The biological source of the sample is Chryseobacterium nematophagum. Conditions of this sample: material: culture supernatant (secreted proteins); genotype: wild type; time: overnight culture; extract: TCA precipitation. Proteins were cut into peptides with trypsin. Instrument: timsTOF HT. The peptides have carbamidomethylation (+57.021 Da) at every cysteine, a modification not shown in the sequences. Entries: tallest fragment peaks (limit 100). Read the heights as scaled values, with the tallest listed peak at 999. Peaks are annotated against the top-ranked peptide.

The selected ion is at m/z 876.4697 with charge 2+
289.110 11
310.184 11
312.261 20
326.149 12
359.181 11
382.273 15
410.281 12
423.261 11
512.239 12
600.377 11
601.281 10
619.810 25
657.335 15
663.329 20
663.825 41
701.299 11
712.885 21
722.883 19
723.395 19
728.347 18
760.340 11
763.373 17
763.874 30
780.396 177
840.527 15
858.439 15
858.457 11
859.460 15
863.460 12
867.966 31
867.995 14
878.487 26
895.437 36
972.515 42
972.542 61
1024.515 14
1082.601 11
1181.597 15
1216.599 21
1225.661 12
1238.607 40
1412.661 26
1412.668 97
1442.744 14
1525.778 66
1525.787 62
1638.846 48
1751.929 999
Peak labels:
423.261: y3 +LYK
780.396: y6 +PME
895.437: y7 +D
1181.597: y10 +GTK
1238.607: y11 +G
619.810: y11++
663.329: y12++ +S
1412.668: y13 +S
1525.778: y14 +L
763.373: y14++
1638.846: y15 +L
972.542: b10
1442.744: b14
712.885: b14-H2O++
312.261: a3
867.966: parent-NH3++
1751.929: parent
763.874: y14++ 13C
Matches:
#1 ILLSSGGTKDPMELYK (prob. 0.99)
Modifications: none; Molecular formula: C78H130N18O25S; Calculated mass: 1750.9175 Da; Mass error: +4.2 ppm; Share of listed intensity explained: 76%; Observed mass: 1750.925 Da